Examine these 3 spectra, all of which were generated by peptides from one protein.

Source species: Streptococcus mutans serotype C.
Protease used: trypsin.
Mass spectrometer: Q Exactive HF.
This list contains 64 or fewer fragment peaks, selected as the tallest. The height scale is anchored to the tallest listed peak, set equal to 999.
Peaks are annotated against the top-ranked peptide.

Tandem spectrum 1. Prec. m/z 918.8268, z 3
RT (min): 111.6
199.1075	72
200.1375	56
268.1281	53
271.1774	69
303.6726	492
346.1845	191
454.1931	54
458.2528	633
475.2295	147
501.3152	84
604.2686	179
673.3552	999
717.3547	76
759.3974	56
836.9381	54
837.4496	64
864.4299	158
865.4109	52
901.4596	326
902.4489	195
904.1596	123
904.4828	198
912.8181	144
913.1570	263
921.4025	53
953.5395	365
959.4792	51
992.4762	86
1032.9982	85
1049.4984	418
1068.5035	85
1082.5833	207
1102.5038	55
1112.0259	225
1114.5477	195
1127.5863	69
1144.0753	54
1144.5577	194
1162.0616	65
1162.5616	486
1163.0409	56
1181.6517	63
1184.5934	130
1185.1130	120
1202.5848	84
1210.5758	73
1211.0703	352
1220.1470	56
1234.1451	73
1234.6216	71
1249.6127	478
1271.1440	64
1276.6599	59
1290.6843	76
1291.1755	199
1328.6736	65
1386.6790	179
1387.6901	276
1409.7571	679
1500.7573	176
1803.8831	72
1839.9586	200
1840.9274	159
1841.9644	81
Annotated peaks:
- 271.18: y2-NH3
- 458.25: y7^2+
- 501.32: y4
- 673.36: y11^2+
- 759.40: y6
- 836.94: y14^2+
- 901.46: y15^2+
- 912.82: prec-H2O^3+
- 913.16: prec-NH3^3+
- 953.54: b8
- 1082.58: b9
- 1114.55: y9-NH3
- 1127.59: b19^2+
- 1144.08: y19^2+
- 1181.65: b10
- 1184.59: b20^2+
- 1234.15: b21^2+
- 1290.68: b22^2+
- 1291.18: b22^2+ 13C
- 1328.67: y11-NH3
- 1409.76: b12
- 1839.96: b16
Suggested sequence: VVLREQLDEVLDTLTDREENVLR (99%)

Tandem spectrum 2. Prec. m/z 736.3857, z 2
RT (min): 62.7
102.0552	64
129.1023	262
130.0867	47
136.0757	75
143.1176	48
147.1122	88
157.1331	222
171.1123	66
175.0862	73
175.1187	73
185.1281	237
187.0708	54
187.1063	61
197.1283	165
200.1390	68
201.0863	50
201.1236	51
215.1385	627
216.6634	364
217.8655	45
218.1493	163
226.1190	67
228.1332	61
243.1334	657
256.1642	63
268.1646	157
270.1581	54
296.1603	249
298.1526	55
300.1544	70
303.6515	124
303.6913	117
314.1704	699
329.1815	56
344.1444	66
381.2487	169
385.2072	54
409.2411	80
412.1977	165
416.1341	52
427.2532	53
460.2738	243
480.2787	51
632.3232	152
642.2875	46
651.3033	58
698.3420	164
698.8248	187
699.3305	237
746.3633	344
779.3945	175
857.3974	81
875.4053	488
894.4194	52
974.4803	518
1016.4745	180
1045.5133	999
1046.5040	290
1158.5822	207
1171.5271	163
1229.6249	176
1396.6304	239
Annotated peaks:
- 102.06: a1
- 129.10: y1-H2O
- 130.09: y1-NH3
- 143.12: internal AV-CO
- 147.11: y1
- 157.13: internal LA-CO
- 171.11: internal AV
- 185.13: internal LA
- 200.14: y2-H2O
- 201.09: internal EA
- 201.12: y2-NH3
- 215.14: a2
- 218.15: y2
- 243.13: b2
- 256.16: internal AIA
- 296.16: b3-H2O
- 300.15: internal AVE
- 314.17: b3
- 329.18: y3-H2O
- 409.24: b4-H2O
- 427.25: b4
- 460.27: y4
- 480.28: b5-H2O
- 632.32: y6
- 746.36: y7
- 857.40: y8-H2O
- 875.41: y8
- 974.48: y9
- 1045.51: y10
- 1158.58: y11
- 1229.62: y12
Suggested sequence: ELAIAVENGDLEAK (99%)

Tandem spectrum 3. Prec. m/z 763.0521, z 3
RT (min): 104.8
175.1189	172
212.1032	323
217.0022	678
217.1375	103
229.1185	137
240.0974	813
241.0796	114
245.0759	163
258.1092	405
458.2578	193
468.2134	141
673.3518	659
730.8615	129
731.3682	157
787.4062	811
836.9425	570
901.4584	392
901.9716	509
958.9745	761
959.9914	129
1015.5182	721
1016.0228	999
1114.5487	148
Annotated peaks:
- 175.12: y1
- 229.12: internal LD
- 240.10: b2-H2O
- 241.08: b2-NH3
- 245.08: internal DE
- 258.11: b2
- 458.26: y7^2+
- 468.21: b4-H2O
- 673.35: y11^2+
- 730.86: y12^2+
- 731.37: y12^2+ 13C
- 787.41: y13^2+
- 836.94: y14^2+
- 901.46: y15^2+
- 958.97: y16^2+
- 1015.52: y17^2+
- 1016.02: y17^2+ 13C
- 1114.55: y9-NH3
Suggested sequence: EQLDEVLDTLTDREENVLR (99%)

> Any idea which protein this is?
RNA polymerase sigma factor SigA (sigA, O33662).

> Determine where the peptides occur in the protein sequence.
ELAIAVENGDLEAK (121-134), VVLREQLDEVLDTLTDREENVLR (296-318), EQLDEVLDTLTDREENVLR (300-318).

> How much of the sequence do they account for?
That is 37 of 371 residues, so 10%.